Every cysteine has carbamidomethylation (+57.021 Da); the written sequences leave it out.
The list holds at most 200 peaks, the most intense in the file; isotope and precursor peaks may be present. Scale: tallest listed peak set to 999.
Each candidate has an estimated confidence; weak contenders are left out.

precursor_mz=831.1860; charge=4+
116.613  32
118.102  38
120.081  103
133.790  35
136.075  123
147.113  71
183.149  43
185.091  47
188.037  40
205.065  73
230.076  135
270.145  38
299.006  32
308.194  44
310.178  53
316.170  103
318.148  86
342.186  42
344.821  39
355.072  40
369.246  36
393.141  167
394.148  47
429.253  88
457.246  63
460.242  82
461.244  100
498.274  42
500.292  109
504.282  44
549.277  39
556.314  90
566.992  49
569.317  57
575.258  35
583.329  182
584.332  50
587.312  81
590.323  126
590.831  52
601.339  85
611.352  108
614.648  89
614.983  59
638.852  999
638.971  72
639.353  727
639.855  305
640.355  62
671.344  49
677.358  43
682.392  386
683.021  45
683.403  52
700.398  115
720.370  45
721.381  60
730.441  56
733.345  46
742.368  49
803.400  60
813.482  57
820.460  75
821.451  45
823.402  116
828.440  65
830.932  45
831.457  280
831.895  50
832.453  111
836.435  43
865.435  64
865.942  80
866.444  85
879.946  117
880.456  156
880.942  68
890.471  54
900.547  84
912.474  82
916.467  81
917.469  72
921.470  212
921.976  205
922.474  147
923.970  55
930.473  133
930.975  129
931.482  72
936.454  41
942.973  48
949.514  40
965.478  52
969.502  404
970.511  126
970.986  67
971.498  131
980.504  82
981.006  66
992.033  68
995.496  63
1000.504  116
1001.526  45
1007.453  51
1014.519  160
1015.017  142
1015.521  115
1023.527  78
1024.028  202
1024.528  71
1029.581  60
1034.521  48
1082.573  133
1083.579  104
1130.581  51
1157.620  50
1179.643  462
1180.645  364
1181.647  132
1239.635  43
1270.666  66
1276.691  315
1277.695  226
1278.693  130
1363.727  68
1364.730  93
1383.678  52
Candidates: {"GM(ox)LIAHLQDKFPDYLTVSPPIGDLQVFYK": "99%"}
Theoretical neutral mass: 3320.7155 Da
Precursor error: -0.2 ppm
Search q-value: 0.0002
Source protein: Arginine--tRNA ligase, cytoplasmic (RARS1, P54136)
Organism: Homo sapiens
Observed mass: 3320.715 Da
Specificity: one end was not made by the enzyme
Labelled peaks: immonium F at 120.081, immonium Y at 136.075, y1 at 147.113, int SP at 185.091, b2 at 205.065, y4-NH3²⁺ at 270.145, y2 at 310.178, b3 at 318.148, y3 at 457.246, b14³⁺ at 549.277, y4 at 556.314, y10²⁺ at 590.323, y11²⁺ at 638.852, y11²⁺ M+1 at 639.353, y11²⁺ M+2 at 639.855, y11²⁺ M+3 at 640.355, b14²⁺ at 823.402, b15²⁺ at 879.946, y7 at 912.474, b16-H2O²⁺ at 921.470, b16-H2O²⁺ M+1 at 921.976, b16-H2O²⁺ M+2 at 922.474, b16²⁺ at 930.473, b16²⁺ M+1 at 930.975, b16²⁺ M+2 at 931.482, y8 at 969.502, y8 M+1 at 970.511, b17-H2O²⁺ at 970.986, b17-NH3²⁺ at 971.498, b9 at 995.496, b18-H2O²⁺ at 1014.519, b18-H2O²⁺ M+1 at 1015.017, b18-H2O²⁺ M+2 at 1015.521, b18²⁺ at 1023.527, y9 at 1082.573, y9 M+1 at 1083.579, y10 at 1179.643, y10 M+1 at 1180.645, y10 M+2 at 1181.647, b11 at 1270.666, y11 at 1276.691, y11 M+1 at 1277.695, y11 M+2 at 1278.693, y12 at 1363.727, y12 M+1 at 1364.730

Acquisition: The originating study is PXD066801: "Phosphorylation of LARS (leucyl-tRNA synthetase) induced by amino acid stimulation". The sample was prepared from Homo sapiens. Sample conditions: strain: HEK293T; material: cells; genotype: overexpression of FLAG-tagged LARS; extract: anti-FLAG affinity purification, in-gel digest of LARS band. Peptides were produced with trypsin as the protease. Note that the instrument was Orbitrap Eclipse.